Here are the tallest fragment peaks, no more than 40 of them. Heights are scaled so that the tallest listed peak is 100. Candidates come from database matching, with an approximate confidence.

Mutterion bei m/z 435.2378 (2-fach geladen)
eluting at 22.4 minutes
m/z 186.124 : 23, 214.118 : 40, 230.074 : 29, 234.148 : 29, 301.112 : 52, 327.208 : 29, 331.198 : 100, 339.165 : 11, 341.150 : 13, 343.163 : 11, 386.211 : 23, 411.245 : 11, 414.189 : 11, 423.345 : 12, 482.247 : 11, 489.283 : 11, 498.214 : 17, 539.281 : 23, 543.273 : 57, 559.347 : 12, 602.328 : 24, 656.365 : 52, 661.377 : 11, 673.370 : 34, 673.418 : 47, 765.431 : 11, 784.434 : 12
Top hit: NVIPDPSK
Confidence: highly likely
Mods: none
Molecular formula: C38H64N10O13
Calculated monoisotopic mass: 868.4654 Da
Precursor mass error: -5.0 ppm
Backbone bonds with an ion: 4 of 7
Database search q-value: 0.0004
Protein's organism: Mus musculus
Precursor neutral mass: 868.461 Da
Peak assignments:
a2 186.12
b2 214.12
y2 234.15
b3 327.21
y3 331.20
b5 539.28
y5 543.27
y6 656.37

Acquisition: Material from Mus musculus was analysed. The study asks whether trimethylamine N-oxide (TMAO), elevated when brown adipose tissue fails in heart failure, impairs cardiac mitochondria. Cardiac mitochondrial fractions from wild-type mice infused with TMAO or PBS were separated by SDS-PAGE; each lane was cut into 7 gel sections and each section digested and injected in duplicate. Sample details: run type: fraction series; material: cardiac mitochondria; extract: SDS-PAGE in-gel tryptic digest. The protease here was trypsin. Spectrometer: TripleTOF 5600.